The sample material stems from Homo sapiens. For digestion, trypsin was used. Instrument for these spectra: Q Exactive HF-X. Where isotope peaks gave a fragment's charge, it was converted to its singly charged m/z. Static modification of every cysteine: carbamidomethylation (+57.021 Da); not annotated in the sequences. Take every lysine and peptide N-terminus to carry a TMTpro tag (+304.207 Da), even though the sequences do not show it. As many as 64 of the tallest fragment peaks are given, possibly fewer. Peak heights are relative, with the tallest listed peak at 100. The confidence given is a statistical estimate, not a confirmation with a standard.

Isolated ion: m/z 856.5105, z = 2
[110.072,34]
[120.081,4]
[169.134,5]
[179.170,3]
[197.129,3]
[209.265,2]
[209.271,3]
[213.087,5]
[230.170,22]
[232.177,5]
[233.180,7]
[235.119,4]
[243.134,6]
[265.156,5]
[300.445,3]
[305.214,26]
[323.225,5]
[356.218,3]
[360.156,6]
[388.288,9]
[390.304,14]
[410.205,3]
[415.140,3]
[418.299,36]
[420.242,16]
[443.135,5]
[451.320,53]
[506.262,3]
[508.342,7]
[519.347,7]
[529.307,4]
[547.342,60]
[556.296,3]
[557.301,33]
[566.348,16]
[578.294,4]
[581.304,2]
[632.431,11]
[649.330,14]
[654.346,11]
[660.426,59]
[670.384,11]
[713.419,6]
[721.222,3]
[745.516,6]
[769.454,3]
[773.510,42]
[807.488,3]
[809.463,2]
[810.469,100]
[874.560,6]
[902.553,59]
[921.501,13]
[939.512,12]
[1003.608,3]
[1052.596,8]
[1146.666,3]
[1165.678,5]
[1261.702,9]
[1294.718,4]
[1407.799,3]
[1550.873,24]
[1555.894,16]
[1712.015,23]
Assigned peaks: [(451.320, "y1"), (566.348, "y2"), (713.419, "y3"), (810.469, "y4"), (939.512, "y5"), (1052.596, "y6"), (1165.678, "y7"), (1294.718, "y8"), (418.299, "b1"), (547.342, "b2"), (660.426, "b3"), (773.510, "b4"), (902.553, "b5"), (1146.666, "b7"), (1261.702, "b8"), (921.501, "y5-H2O"), (390.304, "a1"), (519.347, "a2"), (632.431, "a3"), (745.516, "a4"), (874.560, "a5"), (1712.015, "prec"), (243.134, "Q(+0.98)L internal"), (356.218, "Q(+0.98)LL internal"), (360.156, "PFD internal"), (120.081, "imm F"), (305.214, "tag ion")]
Potential peptides:
- LQ(+0.98)LLEPFDK, near certain, 99%
Modified residues: deamidation on Q2 | Theoretical neutral mass: 1711.0053 Da | Precursor error: +0.7 ppm | Bonds covered: 8 of 8 | Protein: Aconitate hydratase, mitochondrial (ACO2, Q99798) | Residues: 565-573 | Stretches of unproven order: none